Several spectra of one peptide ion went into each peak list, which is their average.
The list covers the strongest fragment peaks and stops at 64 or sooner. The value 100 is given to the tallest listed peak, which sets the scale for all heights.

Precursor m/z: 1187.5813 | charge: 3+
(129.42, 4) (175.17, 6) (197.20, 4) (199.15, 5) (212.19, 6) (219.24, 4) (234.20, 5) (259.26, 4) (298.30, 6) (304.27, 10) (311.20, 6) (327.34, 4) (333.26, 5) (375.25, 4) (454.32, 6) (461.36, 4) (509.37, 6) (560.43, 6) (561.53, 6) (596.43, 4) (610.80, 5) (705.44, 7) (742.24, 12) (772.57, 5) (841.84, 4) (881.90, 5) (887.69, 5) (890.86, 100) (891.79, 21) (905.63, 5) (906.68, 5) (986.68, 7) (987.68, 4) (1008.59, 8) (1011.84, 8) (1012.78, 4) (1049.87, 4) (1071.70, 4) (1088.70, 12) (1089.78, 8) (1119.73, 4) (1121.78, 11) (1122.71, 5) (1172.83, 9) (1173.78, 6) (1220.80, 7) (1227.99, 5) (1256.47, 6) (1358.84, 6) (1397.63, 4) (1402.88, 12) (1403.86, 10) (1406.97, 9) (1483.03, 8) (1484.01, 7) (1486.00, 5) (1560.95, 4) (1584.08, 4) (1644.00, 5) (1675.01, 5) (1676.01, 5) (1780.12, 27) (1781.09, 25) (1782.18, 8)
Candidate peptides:
  GVFVSTSAGNEGPDLGFLHN[+0.9840]GTPWTLTVASGTVDR (strong)
Chemical formula: C157H238N42O53
Intensity explained: 17%
Bonds covered: 8 of 34
Stretches of unproven order: G1-F3, V4-A8, G9-N20, G21-T22, P23-W24, T25-L26, T27-V28, A29-D34
Peak annotations: {"175.17": "y1", "705.44": "y7", "905.63": "y9", "1119.73": "y11", "560.43": "y11(2+)", "1402.88": "y13", "1560.95": "y15", "1406.97": "y27(2+)", "304.27": "b3", "1088.70": "b12-18", "1089.78": "b12-18 M+1", "1403.86": "y13 M+1"}

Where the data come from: The origin of the sample is Zea mays. Note that fragmentation was by HCD. Low-resolution MS/MS; allow 0.5 m/z on fragment masses.